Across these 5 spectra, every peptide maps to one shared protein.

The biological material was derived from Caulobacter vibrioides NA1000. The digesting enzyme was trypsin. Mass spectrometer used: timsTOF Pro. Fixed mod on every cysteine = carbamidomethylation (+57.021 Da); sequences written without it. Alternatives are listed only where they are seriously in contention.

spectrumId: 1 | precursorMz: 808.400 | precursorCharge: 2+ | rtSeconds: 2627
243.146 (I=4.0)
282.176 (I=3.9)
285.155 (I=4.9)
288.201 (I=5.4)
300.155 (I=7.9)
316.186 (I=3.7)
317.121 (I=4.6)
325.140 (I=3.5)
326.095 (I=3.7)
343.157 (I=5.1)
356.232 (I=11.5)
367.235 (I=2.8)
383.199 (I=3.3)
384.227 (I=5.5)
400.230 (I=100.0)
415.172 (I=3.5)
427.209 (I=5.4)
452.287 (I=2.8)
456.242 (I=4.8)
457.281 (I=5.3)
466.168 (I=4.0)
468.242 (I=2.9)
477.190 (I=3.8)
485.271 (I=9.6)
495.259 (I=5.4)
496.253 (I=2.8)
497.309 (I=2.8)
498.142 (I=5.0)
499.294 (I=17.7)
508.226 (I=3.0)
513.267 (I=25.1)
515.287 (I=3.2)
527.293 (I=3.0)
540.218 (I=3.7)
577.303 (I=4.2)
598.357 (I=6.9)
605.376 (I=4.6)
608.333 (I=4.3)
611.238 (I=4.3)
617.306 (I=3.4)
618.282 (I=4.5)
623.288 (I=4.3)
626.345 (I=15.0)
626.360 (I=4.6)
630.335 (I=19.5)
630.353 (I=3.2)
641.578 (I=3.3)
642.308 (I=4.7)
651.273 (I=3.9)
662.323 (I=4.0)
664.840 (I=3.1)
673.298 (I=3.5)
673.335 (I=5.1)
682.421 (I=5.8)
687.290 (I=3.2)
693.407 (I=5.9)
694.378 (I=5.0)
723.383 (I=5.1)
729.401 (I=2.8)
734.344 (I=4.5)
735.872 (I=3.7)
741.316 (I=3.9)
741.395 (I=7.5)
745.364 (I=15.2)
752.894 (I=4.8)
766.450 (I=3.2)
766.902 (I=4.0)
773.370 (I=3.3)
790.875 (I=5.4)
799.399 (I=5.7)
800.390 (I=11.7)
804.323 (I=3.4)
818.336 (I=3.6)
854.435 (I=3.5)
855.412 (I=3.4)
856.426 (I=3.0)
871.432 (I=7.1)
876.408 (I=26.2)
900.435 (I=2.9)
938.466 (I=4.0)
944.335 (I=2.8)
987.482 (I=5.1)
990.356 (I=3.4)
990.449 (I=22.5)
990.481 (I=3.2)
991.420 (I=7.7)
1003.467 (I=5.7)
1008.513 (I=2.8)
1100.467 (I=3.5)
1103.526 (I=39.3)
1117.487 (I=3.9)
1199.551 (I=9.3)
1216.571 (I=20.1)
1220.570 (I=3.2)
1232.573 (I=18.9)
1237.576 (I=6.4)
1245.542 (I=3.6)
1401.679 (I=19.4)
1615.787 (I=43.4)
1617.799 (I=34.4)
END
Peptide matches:
* GGVGIELNMDMVPQR: 0.99
Annotation:
ion	m/z
int GIE	300.155
a(5)+	356.232
y(3)-NH3+	383.199
b(5)+	384.227
y(3)+	400.230
a(6)+	485.271
b(6)-H2O+	495.259
y(4)+	499.294
b(6)+	513.267
a(7)+	598.357
b(7)-H2O+	608.333
b(7)+	626.345
y(5)+	630.335
y(11)++	673.335
y(6)+	745.364
prec-H2O++	799.399
b(9)+	871.432
y(7)+	876.408
y(8)+	990.449
b(11)-NH3+	1100.467
y(9)+	1103.526
b(11)+	1117.487
b(12)-NH3+	1199.551
b(12)+	1216.571
y(10)+	1232.573
prec+	1615.787

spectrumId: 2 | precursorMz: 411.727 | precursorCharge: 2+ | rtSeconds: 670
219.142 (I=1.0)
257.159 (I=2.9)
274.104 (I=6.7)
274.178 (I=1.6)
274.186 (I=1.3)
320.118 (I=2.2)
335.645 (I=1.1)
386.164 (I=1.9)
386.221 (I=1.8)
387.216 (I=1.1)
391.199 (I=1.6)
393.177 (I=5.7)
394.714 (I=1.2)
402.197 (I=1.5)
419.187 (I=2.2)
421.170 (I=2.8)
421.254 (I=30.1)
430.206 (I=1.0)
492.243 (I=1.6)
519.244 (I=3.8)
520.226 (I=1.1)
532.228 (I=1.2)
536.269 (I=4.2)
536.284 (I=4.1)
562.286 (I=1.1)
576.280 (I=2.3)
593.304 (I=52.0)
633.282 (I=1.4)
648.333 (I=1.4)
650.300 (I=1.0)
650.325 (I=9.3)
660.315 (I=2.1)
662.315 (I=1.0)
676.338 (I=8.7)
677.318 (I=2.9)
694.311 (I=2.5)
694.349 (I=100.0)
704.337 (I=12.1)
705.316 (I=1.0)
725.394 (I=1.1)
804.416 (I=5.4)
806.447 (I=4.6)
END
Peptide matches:
* KTGDFVR: 0.99
Annotation:
ion	m/z
y(2)-NH3+	257.159
int TGD	274.104
y(2)+	274.186
b(4)+	402.197
int TGDF	421.170
y(3)+	421.254
y(4)+	536.284
y(5)-NH3+	576.280
y(5)+	593.304
b(6)+	648.333
y(6)-H2O+	676.338
y(6)-NH3+	677.318
y(6)+	694.349

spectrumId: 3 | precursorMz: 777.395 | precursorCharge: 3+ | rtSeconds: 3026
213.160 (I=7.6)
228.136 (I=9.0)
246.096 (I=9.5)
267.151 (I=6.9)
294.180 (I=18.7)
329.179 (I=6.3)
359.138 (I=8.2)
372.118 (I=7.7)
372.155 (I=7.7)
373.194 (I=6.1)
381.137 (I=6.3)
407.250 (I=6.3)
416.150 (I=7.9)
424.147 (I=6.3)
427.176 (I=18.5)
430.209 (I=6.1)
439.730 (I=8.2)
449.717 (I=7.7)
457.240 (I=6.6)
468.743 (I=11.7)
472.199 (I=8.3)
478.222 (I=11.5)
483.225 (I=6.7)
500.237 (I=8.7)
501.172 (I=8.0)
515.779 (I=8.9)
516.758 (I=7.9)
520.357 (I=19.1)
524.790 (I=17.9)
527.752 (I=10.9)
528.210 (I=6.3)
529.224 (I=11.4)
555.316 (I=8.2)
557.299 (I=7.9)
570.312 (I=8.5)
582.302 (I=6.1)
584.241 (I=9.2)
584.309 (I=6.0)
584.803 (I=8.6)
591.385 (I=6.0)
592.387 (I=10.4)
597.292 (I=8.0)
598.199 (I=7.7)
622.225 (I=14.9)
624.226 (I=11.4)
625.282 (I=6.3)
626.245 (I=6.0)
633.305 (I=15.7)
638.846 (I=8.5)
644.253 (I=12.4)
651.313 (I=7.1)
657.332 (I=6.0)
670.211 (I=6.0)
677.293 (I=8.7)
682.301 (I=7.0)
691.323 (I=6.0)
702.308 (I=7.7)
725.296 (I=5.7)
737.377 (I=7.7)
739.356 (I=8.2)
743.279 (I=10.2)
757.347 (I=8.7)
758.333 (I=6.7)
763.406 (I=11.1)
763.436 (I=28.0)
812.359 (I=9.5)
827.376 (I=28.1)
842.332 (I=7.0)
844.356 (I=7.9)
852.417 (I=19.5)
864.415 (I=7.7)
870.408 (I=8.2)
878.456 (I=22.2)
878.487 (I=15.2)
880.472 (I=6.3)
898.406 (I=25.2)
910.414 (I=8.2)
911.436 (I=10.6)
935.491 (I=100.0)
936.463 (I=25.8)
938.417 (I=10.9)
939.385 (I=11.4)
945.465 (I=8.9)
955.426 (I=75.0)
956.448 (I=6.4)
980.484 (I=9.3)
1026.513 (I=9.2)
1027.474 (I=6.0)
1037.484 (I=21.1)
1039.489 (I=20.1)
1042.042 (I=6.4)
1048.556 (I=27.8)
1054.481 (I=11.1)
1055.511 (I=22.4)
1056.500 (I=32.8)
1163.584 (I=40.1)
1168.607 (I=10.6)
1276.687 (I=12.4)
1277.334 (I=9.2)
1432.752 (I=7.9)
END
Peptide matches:
* VICGPGENAGVIDIGDGDAIIFK: 0.99
Annotation:
ion	m/z
b(2)+	213.160
int AGV	228.136
y(2)+	294.180
b(3)+	373.194
b(4)+	430.209
y(8)++	439.730
y(10)-H2O++	515.779
y(4)+	520.357
y(10)++	524.790
y(11)++	582.302
y(5)+	591.385
y(12)++	638.846
y(7)+	763.436
b(8)+	827.376
a(9)+	870.408
y(8)+	878.456
b(9)+	898.406
y(9)+	935.491
b(10)-NH3+	938.417
b(10)+	955.426
b(11)-NH3+	1037.484
y(10)+	1048.556
b(11)+	1054.481
y(11)+	1163.584
y(12)+	1276.687
y(14)+	1432.752

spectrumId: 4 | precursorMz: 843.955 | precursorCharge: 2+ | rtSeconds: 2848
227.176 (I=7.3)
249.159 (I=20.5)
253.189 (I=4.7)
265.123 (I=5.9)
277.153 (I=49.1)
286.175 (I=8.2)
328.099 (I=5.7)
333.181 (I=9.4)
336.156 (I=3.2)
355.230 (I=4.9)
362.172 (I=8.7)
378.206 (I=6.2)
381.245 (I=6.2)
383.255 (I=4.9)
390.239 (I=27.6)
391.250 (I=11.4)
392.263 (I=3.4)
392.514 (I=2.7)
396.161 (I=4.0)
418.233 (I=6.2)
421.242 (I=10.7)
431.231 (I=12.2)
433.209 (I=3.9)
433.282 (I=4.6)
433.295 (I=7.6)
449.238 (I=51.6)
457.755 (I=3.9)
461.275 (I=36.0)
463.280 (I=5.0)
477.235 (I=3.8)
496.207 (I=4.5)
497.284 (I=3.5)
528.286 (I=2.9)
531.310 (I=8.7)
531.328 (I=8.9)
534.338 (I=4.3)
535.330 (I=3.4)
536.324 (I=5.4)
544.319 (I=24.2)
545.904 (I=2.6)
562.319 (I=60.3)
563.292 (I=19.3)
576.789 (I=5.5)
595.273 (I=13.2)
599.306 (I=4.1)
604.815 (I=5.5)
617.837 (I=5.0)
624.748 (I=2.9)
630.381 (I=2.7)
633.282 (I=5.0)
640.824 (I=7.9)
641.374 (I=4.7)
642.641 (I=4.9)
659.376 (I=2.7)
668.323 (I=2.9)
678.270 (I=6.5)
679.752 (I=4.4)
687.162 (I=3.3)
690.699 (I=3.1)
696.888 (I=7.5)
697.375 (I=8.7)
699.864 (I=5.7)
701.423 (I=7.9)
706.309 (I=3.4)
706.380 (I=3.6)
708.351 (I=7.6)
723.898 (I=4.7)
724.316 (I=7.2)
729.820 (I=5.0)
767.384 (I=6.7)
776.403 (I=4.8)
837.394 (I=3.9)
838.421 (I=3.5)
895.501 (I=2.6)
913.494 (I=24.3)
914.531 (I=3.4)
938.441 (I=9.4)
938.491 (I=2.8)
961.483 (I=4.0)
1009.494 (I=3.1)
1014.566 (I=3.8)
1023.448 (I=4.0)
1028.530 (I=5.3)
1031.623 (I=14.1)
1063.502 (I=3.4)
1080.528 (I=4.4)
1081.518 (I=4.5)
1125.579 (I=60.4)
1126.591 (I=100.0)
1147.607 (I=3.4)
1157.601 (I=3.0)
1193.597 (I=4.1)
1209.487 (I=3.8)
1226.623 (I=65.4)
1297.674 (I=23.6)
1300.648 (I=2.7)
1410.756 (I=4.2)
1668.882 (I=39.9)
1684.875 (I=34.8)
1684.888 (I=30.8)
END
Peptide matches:
* YLIATPDPDAVLEAAK: 0.99
Annotation:
ion	m/z
int LI	227.176
a(2)+	249.159
b(2)+	277.153
int IAT	286.175
b(3)+	390.239
y(4)+	418.233
a(4)+	433.282
b(4)+	461.275
y(5)+	531.310
b(5)-H2O+	544.319
b(5)+	562.319
y(11)++	563.292
int PDPDAV	595.273
y(12)-H2O++	604.815
y(6)+	630.381
y(13)-NH3++	640.824
b(6)-H2O+	641.374
b(6)+	659.376
y(14)-NH3++	697.375
y(7)+	701.423
y(9)-H2O+	895.501
y(9)+	913.494
y(10)+	1028.530
y(11)+	1125.579
y(12)+	1226.623
y(13)+	1297.674
y(14)+	1410.756

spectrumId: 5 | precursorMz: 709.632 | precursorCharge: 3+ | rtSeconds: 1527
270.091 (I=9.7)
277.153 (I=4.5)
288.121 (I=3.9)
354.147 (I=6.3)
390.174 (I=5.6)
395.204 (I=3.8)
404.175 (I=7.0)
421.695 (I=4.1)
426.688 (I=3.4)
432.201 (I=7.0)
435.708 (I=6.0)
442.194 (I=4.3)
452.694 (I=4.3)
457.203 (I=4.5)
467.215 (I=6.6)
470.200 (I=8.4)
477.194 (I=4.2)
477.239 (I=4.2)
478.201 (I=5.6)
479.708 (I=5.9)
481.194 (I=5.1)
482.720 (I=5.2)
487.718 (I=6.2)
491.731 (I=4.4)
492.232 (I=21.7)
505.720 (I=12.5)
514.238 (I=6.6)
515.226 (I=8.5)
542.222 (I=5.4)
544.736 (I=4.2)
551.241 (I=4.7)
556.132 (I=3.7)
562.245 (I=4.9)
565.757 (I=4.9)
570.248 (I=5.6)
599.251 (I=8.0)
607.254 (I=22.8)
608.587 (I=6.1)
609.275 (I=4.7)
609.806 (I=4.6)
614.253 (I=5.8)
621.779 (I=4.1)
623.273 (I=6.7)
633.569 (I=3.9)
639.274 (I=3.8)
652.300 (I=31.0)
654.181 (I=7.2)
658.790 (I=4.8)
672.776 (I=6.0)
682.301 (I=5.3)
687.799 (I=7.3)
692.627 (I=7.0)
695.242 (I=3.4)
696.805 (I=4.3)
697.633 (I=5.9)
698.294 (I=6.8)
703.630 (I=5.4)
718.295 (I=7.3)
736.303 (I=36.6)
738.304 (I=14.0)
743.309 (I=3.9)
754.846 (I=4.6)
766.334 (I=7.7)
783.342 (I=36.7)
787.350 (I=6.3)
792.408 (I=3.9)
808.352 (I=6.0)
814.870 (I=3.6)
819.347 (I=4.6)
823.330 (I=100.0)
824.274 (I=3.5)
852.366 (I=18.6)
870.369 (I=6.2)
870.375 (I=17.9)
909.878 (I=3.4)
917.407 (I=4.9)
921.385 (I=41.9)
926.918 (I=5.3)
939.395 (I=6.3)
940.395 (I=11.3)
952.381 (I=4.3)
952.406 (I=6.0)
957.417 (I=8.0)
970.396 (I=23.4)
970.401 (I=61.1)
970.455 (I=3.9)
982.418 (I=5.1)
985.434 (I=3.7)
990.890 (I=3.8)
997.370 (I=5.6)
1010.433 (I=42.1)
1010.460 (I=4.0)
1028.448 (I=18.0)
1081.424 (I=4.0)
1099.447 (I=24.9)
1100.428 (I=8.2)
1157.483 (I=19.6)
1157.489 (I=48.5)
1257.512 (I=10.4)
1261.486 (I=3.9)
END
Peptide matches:
* DGIHGATMSSAEFSEDSEEK: 0.99
Annotation:
ion	m/z
int SAE	288.121
b(9)-H2O++	426.688
b(10)-H2O++	470.200
y(8)-NH3++	477.194
y(4)+	492.232
b(11)-H2O++	505.720
b(12)-H2O++	570.248
y(5)+	607.254
b(7)+	652.300
y(12)++	672.776
prec-H2O+++	703.630
y(6)-H2O+	718.295
y(6)+	736.303
y(13)++	738.304
b(8)+	783.342
y(7)+	823.330
b(9)-H2O+	852.366
b(9)+	870.375
y(17)++	921.385
b(10)-H2O+	939.395
y(8)-H2O+	952.381
b(10)+	957.417
y(8)+	970.401
b(19)++	990.890
b(11)-H2O+	1010.433
b(11)+	1028.448
y(9)-H2O+	1081.424
y(9)+	1099.447
b(12)+	1157.489
y(11)+	1257.512

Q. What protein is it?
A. Phosphoribosylformylglycinamidine synthase subunit PurL (purL, Q9A5F0).

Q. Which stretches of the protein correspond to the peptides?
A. VICGPGENAGVIDIGDGDAIIFK (72-94), DGIHGATMSSAEFSEDSEEK (219-238), GGVGIELNMDMVPQR (288-302), KTGDFVR (615-621), YLIATPDPDAVLEAAK (677-692).

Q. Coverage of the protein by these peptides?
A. The covered part amounts to 81 of 739 residues (11%).